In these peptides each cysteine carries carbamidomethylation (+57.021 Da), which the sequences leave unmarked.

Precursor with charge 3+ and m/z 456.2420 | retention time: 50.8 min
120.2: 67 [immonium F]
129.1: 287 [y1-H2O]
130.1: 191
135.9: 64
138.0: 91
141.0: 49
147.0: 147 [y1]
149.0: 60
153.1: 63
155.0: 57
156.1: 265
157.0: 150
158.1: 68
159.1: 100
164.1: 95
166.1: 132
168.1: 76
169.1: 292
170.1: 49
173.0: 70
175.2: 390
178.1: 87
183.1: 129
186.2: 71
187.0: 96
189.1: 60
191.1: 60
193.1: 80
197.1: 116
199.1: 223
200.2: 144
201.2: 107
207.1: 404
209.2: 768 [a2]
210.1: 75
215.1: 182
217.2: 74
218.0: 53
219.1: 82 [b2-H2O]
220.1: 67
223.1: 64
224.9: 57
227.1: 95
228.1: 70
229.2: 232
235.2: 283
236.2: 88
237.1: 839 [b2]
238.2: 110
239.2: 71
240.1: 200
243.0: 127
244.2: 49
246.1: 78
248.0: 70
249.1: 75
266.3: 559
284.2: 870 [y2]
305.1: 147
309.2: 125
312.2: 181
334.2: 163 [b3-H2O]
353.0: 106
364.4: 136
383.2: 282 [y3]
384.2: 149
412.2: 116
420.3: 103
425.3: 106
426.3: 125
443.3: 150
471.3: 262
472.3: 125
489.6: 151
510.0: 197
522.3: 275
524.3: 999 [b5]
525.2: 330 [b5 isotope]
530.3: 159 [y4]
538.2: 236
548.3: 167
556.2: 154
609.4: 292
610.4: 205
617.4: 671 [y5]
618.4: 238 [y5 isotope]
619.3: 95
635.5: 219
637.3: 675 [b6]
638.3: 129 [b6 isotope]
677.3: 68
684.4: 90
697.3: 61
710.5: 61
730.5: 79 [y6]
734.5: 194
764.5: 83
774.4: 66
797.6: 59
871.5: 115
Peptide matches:
1) HVDGDLLSFVHK - confident, 99%
Mods: none | Precursor mass error: +0.1 ppm | Share of listed intensity explained: 38% | Protein: Homogentisate 1,2-dioxygenase (hmgA, A0QU48) | Position in protein: 103-114 | Organism: Mycolicibacterium smegmatis

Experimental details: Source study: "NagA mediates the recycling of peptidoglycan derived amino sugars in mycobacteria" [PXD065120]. The sample material stems from Mycolicibacterium smegmatis. The sample: material: whole cells; medium: Middlebrook 7H9; time: mid-exponential phase (OD600 0.8); genotype: wild type. The proteins had been digested by trypsin. The data come from Orbitrap Fusion. Fragment tolerance: 0.5 m/z.